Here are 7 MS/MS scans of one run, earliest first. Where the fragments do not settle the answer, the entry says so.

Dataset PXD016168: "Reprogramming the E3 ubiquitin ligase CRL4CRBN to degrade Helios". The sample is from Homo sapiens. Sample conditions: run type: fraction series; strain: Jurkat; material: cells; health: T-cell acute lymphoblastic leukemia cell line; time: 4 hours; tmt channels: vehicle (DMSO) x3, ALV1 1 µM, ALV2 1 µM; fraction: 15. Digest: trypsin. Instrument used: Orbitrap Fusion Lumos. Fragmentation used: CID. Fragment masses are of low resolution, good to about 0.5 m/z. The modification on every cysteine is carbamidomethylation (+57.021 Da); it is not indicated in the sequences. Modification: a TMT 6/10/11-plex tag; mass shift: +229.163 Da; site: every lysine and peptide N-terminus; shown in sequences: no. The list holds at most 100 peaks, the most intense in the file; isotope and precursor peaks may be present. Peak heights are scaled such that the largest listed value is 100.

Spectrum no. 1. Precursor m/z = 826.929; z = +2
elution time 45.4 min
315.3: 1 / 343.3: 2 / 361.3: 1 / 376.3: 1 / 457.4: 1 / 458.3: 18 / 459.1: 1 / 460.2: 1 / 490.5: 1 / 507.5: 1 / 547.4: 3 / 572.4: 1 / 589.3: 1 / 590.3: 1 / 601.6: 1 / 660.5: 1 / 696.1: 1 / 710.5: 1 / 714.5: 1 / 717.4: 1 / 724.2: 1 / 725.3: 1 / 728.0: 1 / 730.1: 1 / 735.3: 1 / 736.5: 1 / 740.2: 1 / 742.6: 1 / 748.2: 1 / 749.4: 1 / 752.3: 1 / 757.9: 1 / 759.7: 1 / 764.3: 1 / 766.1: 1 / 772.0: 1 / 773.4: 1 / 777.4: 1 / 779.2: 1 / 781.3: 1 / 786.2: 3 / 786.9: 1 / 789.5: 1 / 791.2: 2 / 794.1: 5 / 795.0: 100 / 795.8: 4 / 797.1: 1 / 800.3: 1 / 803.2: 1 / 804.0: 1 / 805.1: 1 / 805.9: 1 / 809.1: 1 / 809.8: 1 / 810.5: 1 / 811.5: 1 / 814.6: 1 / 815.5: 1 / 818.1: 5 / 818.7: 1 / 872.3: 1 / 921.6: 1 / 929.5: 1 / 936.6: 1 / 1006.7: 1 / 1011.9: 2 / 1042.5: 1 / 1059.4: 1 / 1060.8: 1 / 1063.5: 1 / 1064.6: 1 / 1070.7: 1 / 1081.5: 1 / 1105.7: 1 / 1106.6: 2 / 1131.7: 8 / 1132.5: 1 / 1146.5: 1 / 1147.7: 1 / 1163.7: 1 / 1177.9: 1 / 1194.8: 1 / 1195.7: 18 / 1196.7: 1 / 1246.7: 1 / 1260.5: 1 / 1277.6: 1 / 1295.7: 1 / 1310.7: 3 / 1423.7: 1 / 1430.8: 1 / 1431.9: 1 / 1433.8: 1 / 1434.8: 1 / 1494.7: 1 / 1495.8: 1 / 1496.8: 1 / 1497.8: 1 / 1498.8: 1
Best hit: LN(deam)NCGM(ox)GIGGGK (confidence 80%) or something else (confidence 20%)
Observed mass: 1651.843 Da
Fragment assignments: 343.3: b1 | 458.3: b2 | 547.4: y4 | 818.1: prec-H2O 2+ | 1195.7: y10 | 1196.7: y10 iso1 | 1310.7: y11

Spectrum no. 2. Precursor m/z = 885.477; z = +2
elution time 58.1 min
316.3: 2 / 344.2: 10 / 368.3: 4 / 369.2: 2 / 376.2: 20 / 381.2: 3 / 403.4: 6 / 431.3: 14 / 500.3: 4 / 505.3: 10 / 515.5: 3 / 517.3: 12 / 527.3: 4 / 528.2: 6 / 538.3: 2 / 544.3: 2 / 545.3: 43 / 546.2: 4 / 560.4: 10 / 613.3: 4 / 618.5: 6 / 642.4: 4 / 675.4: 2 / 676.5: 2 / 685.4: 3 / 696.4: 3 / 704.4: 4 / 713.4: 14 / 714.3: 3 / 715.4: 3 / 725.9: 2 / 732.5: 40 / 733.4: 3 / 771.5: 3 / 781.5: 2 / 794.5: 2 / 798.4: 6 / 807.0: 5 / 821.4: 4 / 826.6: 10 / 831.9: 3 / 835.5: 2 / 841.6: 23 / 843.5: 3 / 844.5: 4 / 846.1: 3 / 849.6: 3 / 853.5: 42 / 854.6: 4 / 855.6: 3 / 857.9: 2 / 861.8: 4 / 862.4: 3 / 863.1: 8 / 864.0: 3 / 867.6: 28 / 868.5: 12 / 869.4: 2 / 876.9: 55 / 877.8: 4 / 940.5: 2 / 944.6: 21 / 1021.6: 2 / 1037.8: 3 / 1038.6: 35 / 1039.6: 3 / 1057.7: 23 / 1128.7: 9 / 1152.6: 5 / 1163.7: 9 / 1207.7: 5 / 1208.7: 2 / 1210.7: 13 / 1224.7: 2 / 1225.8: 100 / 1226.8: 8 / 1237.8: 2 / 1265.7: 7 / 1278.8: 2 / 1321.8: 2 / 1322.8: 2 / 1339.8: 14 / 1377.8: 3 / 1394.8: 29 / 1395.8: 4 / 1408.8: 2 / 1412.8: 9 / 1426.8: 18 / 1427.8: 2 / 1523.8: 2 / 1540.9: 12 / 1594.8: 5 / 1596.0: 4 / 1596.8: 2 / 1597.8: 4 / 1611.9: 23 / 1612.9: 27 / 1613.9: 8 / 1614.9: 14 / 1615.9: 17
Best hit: NSNPALN(-nh3)DNLEK (confidence 60%) or something else (confidence 40%)
Observed mass: 1768.939 Da
Fragment assignments: 316.3: a1 | 344.2: b1 | 376.2: y1 | 403.4: a2 | 431.3: b2 | 505.3: y2 | 517.3: a3 | 527.3: b3-H2O | 528.2: b3-NH3 | 545.3: b3 | 546.2: b3 iso1 | 618.5: y3 | 642.4: b4 | 685.4: a5 | 696.4: b5-NH3 | 713.4: b5 | 714.3: b5 iso1 | 715.4: y4-NH3 | 732.5: y4 | 733.4: y4 iso1 | 826.6: b6 | 876.9: prec-H2O 2+ | 944.6: y6 | 1021.6: b8-NH3 | 1038.6: b8 | 1057.7: y7 | 1128.7: y8 | 1152.6: b9 | 1207.7: y9-H2O | 1225.8: y9 | 1226.8: y9 iso1 | 1265.7: b10 | 1321.8: y10-H2O | 1322.8: y10-NH3 | 1339.8: y10 | 1377.8: b11-NH3 | 1394.8: b11 | 1395.8: b11 iso1 | 1408.8: y11-H2O | 1426.8: y11 | 1427.8: y11 iso1

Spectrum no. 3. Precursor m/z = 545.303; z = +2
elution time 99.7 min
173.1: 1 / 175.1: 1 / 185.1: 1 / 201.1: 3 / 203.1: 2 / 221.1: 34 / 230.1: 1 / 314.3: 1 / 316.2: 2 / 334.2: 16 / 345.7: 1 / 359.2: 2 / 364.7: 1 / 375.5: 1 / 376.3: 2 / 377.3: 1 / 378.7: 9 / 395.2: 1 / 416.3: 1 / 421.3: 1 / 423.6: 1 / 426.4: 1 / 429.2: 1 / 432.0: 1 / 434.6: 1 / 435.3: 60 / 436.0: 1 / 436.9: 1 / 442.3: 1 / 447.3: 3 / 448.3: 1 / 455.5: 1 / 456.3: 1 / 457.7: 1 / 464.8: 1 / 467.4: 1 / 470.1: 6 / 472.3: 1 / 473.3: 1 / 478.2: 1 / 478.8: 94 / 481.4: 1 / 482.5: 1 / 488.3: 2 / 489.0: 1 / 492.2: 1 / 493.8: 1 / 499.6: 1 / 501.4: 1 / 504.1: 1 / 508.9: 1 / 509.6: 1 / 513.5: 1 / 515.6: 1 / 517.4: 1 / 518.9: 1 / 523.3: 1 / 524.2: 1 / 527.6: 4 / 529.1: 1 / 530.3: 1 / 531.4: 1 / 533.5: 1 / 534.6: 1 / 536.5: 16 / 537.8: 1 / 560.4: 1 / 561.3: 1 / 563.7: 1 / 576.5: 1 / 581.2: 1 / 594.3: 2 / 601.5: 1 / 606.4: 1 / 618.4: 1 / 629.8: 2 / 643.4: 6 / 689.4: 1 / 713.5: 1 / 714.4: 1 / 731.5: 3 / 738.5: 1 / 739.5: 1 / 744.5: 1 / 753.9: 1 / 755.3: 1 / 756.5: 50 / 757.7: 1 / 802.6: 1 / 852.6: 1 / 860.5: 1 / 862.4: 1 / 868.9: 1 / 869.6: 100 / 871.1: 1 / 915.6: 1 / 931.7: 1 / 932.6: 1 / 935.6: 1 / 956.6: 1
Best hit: EIGNIISD (confidence 99%)
Monoisotopic mass: 1088.5916 Da; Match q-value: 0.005; Observed mass: 1088.591 Da; Specificity: one end was not made by the enzyme; Residues the ladder does not order: I2-N4, S7-D8
Fragment assignments: 203.1: y2-H2O | 221.1: y2 | 334.2: y3 | 359.2: b1 | 447.3: y4 | 448.3: y4 iso1 | 536.5: prec-H2O 2+ | 643.4: b4 | 731.5: y7 | 756.5: b5 | 869.6: b6

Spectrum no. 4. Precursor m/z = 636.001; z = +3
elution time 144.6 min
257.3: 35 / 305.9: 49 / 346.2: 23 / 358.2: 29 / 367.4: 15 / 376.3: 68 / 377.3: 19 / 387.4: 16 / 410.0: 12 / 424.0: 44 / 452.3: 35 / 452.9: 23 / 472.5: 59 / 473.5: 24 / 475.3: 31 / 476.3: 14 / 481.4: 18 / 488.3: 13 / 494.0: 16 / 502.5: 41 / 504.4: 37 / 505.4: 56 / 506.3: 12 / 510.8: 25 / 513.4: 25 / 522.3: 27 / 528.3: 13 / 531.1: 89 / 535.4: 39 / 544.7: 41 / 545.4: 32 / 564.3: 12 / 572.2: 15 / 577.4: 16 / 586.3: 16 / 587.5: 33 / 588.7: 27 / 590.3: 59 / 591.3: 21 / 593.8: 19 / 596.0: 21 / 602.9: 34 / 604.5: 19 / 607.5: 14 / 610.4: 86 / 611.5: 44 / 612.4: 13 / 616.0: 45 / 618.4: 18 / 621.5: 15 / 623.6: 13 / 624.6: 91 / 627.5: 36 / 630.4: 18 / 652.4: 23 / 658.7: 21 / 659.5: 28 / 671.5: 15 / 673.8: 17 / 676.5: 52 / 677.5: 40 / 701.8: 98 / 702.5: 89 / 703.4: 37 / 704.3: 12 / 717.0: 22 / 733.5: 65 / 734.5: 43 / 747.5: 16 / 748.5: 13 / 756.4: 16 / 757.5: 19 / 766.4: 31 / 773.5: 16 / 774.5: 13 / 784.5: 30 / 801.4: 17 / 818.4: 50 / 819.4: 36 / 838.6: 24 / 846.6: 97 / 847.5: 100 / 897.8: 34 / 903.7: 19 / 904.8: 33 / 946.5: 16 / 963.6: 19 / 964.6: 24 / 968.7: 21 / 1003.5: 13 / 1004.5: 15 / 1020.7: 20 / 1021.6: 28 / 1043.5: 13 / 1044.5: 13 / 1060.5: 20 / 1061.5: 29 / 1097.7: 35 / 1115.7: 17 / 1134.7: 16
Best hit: FSLVGIGGQDLN(deam)EGNR (confidence 85%) or FSLVGIGGQDLNEGN(deam)R (confidence 10%)
The doubt is over which residue is modified.
Monoisotopic mass: 1904.9795 Da; Observed mass: 1904.981 Da; Residues the ladder does not order: F1-L3, G14-R16
Fragment assignments, assuming the first: 346.2: y3 | 475.3: y4 | 476.3: y4 iso1 | 502.5: y9 2+ | 531.1: y10 2+ | 577.4: b3 | 587.5: y11 2+ | 590.3: y5 | 591.3: y5 iso1 | 616.0: y12 2+ | 676.5: b4 | 703.4: y6 | 704.3: y6 iso1 | 733.5: b5 | 818.4: y7 | 846.6: b6 | 903.7: b7 | 946.5: y8 | 1003.5: y9 | 1060.5: y10

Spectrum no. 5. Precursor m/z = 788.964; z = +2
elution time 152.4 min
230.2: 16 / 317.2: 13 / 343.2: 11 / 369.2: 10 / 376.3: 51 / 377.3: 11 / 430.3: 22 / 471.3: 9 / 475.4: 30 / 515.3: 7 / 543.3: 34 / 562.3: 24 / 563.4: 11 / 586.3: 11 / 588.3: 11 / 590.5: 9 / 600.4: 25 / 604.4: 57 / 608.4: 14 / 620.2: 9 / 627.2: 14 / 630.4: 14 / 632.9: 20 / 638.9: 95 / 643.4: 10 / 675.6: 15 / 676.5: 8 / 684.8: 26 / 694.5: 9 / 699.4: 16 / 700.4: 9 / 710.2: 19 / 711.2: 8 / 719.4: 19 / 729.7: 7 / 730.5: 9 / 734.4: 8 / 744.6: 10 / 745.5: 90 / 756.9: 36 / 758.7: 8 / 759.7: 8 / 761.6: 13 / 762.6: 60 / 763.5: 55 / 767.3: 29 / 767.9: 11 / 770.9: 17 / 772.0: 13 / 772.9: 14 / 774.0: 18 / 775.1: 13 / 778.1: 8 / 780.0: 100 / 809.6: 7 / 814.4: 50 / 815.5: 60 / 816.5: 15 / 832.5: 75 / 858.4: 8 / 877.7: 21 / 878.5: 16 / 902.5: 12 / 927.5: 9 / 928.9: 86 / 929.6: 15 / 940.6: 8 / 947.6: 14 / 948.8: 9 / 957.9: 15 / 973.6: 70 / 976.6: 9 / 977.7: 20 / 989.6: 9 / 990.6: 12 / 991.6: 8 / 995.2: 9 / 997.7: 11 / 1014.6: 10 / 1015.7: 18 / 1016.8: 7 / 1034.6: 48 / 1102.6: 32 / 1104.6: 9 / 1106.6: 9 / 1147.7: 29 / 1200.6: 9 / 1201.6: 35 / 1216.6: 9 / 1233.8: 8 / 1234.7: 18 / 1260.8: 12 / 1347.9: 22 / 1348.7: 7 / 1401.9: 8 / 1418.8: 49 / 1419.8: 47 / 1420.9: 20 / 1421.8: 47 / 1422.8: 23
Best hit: SLLSN(deam)LDEVK (confidence 99%)
Monoisotopic mass: 1575.9125 Da; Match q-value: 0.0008; Observed mass: 1575.913 Da; Residues the ladder does not order: none
Fragment assignments: 317.2: b1 | 376.3: y1 | 377.3: y1 iso1 | 430.3: b2 | 475.4: y2 | 515.3: a3 | 543.3: b3 | 604.4: y3 | 630.4: b4 | 719.4: y4 | 745.5: b5 | 780.0: prec-H2O 2+ | 815.5: y5-NH3 | 816.5: y5-NH3 iso1 | 832.5: y5 | 929.6: y6-H2O | 947.6: y6 | 948.8: y6 iso1 | 973.6: b7 | 1034.6: y7 | 1102.6: b8 | 1147.7: y8 | 1201.6: b9 | 1260.8: y9

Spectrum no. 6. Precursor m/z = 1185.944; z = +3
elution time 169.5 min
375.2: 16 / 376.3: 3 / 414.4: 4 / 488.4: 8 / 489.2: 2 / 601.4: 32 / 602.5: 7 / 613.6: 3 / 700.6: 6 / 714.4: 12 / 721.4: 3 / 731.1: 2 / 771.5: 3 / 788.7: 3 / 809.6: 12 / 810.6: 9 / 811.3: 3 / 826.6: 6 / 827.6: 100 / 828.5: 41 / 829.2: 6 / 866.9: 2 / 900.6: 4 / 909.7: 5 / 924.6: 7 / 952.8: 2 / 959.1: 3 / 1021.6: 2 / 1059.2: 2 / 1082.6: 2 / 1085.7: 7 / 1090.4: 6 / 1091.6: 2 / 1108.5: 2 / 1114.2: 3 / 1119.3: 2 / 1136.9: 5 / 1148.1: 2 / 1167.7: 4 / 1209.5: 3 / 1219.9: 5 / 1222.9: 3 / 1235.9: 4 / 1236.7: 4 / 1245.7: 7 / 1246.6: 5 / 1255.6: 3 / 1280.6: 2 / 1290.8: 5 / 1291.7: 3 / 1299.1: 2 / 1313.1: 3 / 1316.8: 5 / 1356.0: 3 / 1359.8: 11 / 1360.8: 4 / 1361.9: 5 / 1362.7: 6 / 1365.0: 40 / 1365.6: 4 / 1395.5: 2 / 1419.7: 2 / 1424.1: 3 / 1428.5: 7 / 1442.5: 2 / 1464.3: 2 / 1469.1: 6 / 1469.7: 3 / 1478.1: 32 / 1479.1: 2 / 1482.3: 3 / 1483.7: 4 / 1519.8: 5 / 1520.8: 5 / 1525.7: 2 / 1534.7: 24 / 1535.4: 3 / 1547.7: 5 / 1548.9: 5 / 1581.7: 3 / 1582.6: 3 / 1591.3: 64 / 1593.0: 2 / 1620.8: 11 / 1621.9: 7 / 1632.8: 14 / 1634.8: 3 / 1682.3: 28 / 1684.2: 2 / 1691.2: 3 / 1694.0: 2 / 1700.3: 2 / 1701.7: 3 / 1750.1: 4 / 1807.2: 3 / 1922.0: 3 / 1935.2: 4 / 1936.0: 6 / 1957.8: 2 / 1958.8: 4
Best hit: ALAQTLPPPTAAGESN(deam)SVTCNCGQEAVLLTVR (confidence 60%) or ALAQTLPPPTAAGESNSVTCN(deam)CGQEAVLLTVR (confidence 25%)
Observed mass: 3554.810 Da
Fragment assignments, assuming the first: 375.2: y3 | 376.3: y3 iso1 | 414.4: b2 | 488.4: y4 | 601.4: y5 | 602.5: y5 iso1 | 700.6: y6 | 714.4: b5 | 771.5: y7 | 809.6: b6-H2O | 827.6: b6 | 828.5: b6 iso1 | 900.6: y8 | 924.6: b7 | 1085.7: y10 | 1245.7: y11 | 1246.6: y11 iso1 | 1290.8: b11 | 1291.7: b11 iso1 | 1316.8: y25 2+ | 1359.8: y12 | 1360.8: y12 iso1 | 1361.9: b12 | 1365.0: y26 2+ | 1478.1: b27 2+ | 1519.8: y13 | 1520.8: y13 iso1 | 1534.7: b28 2+ | 1591.3: b29 2+ | 1620.8: y14 | 1621.9: y14 iso1 | 1632.8: b30-H2O 2+ | 1682.3: b31-H2O 2+ | 1750.1: b16 | 1922.0: y17 | 1936.0: b18

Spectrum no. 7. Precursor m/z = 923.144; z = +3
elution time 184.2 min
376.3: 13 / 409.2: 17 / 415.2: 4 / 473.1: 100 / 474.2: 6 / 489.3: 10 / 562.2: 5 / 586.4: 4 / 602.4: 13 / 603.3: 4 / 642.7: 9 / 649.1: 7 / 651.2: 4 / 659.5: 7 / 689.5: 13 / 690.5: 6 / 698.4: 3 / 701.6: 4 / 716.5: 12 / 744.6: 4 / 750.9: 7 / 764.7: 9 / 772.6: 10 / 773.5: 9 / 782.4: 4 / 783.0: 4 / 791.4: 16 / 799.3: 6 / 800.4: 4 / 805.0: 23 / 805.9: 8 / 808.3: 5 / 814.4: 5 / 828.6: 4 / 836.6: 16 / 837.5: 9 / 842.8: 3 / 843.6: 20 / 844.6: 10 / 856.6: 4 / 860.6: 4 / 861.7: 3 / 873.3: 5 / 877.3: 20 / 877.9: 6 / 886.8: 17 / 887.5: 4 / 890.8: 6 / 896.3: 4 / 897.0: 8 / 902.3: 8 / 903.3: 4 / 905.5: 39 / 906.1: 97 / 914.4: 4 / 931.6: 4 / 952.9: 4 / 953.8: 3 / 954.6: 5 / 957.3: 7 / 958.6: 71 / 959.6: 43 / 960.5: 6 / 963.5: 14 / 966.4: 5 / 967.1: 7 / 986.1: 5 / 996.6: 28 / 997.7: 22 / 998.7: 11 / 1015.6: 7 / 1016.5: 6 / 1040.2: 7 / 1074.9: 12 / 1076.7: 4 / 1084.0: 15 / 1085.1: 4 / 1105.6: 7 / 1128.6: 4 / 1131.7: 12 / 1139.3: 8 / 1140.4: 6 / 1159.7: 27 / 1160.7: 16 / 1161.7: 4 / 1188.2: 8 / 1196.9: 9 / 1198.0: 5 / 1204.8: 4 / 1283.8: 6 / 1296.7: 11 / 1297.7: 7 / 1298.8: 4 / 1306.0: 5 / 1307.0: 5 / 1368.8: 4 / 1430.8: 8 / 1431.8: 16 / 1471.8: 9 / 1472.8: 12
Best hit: MLQGLAN(deam)GPQCAHYCFSLLK (confidence 90%)
Monoisotopic mass: 2766.4061 Da; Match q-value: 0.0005; Observed mass: 2766.410 Da; Residues the ladder does not order: M1-G4, C11-A12, S17-L18
Fragment assignments: 376.3: y1 | 489.3: y2 | 602.4: b3 or y3 | 642.7: y14 3+ | 659.5: b4 | 689.5: y4 | 690.5: y4 iso1 | 764.7: y10 2+ | 772.6: b5 | 805.0: b13 2+ | 828.6: y11 2+ | 836.6: y5 | 837.5: y5 iso1 | 843.6: b6 | 844.6: b6 iso1 | 877.3: y12 2+ | 886.8: b14 2+ | 905.5: y13 2+ | 958.6: b7 | 959.6: b7 iso1 | 996.6: y6 | 997.7: y6 iso1 | 1015.6: b8 | 1040.2: b16 2+ | 1084.0: y17 2+ or b17 2+ | 1159.7: y7 | 1160.7: y7 iso1 | 1196.9: b19 2+ | 1296.7: y8 | 1297.7: y8 iso1 | 1471.8: b12